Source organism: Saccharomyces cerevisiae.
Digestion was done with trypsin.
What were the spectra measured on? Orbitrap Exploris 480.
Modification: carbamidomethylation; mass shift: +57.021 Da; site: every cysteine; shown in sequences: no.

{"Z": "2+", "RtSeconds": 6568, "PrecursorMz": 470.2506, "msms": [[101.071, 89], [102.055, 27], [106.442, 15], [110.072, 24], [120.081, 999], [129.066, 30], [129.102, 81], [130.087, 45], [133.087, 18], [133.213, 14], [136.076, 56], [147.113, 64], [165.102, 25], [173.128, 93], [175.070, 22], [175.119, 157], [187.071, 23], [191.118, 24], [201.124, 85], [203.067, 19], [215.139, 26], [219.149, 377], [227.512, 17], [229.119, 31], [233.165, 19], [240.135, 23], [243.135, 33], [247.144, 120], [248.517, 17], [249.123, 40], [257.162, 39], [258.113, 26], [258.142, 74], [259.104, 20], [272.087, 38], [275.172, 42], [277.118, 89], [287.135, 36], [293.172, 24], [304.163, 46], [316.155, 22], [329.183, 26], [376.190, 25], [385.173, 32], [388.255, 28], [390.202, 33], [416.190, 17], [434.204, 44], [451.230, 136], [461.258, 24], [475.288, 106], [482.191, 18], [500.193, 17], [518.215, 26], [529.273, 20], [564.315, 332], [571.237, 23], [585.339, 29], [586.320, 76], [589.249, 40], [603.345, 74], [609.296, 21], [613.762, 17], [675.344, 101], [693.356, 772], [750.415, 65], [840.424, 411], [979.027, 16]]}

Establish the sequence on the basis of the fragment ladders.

The precursor's neutral mass is 938.487 Da, given m/z 470.2506 and charge 2+.

y ladder as read from the C-terminus, with water plus a proton (19.018) as the base:
y1 175.119: +156.101 = R
y2 304.163: +129.044 = E
y3 451.230: +147.067 = F
y4 564.315: +113.085 = L/I
y5 693.356: +129.041 = E
y6 840.424: +147.068 = F
Gap from the last y ion to MH+: 99.07 = V

From a start of one proton (1.007), the b ions read from the N-terminal end:
b2 247.144: +246.137 = tentatively F + V, order unknown
b3 376.190: +129.046 = E

Peptide match VFELFER; calc. mass 938.486 Da. Telling L from I takes more than these masses.

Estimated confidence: 99%
Ions assigned:
| m/z | ion |
|---|---|
| 102.055 | imm(E) |
| 120.081 | imm(F) |
| 175.119 | y(1) |
| 215.139 | EL-CO internal |
| 219.149 | a(2) |
| 243.135 | EL internal |
| 247.144 | b(2) |
| 249.123 | FE-CO internal |
| 277.118 | FE internal |
| 287.135 | y(2)-NH3 |
| 304.163 | y(2) |
| 376.190 | b(3) |
| 390.202 | FEL internal |
| 434.204 | y(3)-NH3 |
| 451.230 | y(3) |
| 564.315 | y(4) |
| 675.344 | y(5)-H2O |
| 693.356 | y(5) |
| 840.424 | y(6) |